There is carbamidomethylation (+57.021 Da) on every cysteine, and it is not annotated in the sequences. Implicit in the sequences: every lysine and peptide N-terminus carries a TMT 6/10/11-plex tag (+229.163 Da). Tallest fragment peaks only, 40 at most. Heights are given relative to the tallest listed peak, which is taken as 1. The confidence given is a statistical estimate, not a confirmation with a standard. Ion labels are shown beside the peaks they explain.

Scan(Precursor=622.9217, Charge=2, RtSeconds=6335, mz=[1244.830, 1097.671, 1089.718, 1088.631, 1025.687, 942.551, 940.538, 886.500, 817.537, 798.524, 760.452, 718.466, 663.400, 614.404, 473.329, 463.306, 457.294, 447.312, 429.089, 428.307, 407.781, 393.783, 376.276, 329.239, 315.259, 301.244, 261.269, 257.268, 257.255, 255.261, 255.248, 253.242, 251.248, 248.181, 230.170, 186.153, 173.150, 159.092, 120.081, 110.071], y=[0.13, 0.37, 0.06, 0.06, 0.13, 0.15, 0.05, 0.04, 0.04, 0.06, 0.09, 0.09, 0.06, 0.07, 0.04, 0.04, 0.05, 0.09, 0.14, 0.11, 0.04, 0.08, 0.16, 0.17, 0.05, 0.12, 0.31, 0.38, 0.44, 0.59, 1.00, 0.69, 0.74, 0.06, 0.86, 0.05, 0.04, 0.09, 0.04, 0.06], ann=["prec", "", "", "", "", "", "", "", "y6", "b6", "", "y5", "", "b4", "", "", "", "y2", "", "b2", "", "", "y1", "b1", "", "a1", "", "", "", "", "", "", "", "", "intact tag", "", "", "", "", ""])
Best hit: VVVSALAK
Certainty: 0.85
Next best: something else - 0.15
Elemental formula: C52[13C]8H107N11[15N]2O14
Theoretical neutral mass: 1243.8270 Da
Share of listed intensity explained: 24%
Bond coverage: 6 of 7
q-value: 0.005
Species: Cyprinodon variegatus
Neutral mass: 1243.829 Da
Specificity: one end was not made by the enzyme
Order taken from the database: A5-L6

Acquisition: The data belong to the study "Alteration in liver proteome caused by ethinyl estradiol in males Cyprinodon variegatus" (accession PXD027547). The sample was prepared from Cyprinodon variegatus. The peptides result from digestion with trypsin. The mass spectrometer was LTQ Orbitrap Elite.